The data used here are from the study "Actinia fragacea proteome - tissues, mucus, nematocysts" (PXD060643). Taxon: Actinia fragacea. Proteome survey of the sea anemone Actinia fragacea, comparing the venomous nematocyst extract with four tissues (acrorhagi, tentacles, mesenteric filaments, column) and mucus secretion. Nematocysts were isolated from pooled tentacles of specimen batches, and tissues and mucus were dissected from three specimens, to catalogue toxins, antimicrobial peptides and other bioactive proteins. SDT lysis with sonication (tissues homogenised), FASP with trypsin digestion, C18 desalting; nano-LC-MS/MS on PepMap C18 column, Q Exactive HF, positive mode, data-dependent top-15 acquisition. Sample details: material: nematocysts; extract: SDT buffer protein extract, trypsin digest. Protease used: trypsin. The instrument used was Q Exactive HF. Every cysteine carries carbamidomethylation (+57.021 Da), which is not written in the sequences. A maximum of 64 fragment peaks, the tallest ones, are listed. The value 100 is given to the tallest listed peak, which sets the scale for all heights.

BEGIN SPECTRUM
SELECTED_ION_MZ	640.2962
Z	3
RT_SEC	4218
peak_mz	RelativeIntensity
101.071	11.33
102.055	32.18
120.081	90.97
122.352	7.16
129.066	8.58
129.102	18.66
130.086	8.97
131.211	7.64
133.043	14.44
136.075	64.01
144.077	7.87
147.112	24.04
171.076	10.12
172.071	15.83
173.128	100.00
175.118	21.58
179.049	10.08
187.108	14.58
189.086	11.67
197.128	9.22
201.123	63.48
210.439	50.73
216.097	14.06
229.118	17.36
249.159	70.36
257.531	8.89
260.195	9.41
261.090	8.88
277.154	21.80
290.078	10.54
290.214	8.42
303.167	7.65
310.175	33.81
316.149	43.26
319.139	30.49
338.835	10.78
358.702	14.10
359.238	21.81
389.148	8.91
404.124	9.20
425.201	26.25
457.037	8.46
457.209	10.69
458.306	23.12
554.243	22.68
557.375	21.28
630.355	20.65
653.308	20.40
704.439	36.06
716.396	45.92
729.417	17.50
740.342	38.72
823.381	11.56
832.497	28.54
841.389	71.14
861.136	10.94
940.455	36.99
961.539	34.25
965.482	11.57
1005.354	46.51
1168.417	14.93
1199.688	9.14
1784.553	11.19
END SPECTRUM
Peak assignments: y1 +K 147.112, y2 +Y 310.175, y3 +D 425.201, y4 +E 554.243, y5 +V 653.308, y6 +S 740.342, y7 +T 841.389, y8 +V 940.455, b2 +SL 201.123, b3 +D 316.149, y1-18 129.102, y1-17 130.086, y7-18 823.381, a2 173.128, internal-TS-18 171.076, internal-SV 187.108, internal-TS 189.086, internal-LD 229.118, internal-CE 290.078, internal-CEV 389.148, internal-NCE 404.124, imm(E) 102.055, imm(F) 120.081, imm(C(cam)) 133.043, imm(Y) 136.075
Sequence: SLDLFNCEVTSVEDYK [high, 99%]
PTMs: only the fixed ones
Molecular formula: C83H127N19O31S
Error: +0.1 ppm
Bonds covered: 10 of 15
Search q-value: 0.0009
Source protein: Acidic leucine-rich nuclear phosphoprotein 32 family member B-like (LOC116288169, A0A6P8HDY6)
Position in protein: 112-127
Precursor neutral mass: 1917.867 Da